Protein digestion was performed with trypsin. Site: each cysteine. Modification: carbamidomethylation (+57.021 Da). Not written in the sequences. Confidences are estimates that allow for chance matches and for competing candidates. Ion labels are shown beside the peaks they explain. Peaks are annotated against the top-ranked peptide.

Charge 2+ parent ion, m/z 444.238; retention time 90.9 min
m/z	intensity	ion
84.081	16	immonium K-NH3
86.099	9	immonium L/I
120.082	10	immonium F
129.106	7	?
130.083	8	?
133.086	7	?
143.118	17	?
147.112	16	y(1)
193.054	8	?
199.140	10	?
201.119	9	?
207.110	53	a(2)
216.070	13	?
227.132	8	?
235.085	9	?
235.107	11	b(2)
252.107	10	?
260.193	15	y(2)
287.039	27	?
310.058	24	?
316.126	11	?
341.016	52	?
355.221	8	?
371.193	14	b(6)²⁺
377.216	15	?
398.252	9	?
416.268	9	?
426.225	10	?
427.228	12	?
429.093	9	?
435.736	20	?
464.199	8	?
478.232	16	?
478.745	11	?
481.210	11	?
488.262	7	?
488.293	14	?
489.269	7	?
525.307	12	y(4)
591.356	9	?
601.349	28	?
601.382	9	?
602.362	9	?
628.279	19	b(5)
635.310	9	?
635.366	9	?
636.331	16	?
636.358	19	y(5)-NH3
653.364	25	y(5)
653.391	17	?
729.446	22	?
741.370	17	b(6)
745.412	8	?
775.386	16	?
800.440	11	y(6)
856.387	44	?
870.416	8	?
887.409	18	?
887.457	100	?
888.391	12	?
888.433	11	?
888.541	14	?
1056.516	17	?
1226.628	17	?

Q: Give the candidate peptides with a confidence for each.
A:
#1 SFQQHLK (0.90)